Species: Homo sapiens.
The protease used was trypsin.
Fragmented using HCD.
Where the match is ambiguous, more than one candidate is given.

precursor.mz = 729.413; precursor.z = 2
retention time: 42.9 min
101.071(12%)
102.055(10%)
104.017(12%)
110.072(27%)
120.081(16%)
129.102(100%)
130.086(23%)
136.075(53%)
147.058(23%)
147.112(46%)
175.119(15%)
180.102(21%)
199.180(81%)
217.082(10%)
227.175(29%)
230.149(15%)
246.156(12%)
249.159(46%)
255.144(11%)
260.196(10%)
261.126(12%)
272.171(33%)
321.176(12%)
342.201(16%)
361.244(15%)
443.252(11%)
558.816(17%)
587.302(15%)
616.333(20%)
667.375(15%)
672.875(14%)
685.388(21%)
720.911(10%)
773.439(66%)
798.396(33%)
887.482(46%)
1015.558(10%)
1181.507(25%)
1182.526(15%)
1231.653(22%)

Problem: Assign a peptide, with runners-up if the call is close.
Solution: LLDTKNPSLDTIK (prob. 99%)

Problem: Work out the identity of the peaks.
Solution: 147.11 -> y1+ | 260.20 -> y2+ | 361.24 -> y3+ | 773.44 -> y7+ | 887.48 -> y8+ | 558.82 -> y10++ | 1231.65 -> y11+ | 616.33 -> y11++ | 672.88 -> y12++ | 227.18 -> b2+ | 342.20 -> b3+ | 443.25 -> b4+ | 685.39 -> b6+ | 129.10 -> y1-H2O+ | 130.09 -> y1-NH3+ | 667.38 -> b6-H2O+ | 199.18 -> a2+ | 217.08 -> int(DT) | 230.15 -> int(TK)

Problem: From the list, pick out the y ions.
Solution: y1, y2, y3, y7, y8, y10, y11 and y12.

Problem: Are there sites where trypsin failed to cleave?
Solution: After K5; 1 in total.

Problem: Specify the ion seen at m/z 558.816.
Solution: m/z 558.816 represents y10++, namely the last 10 residues (TKNPSLDTIK), charge 2+.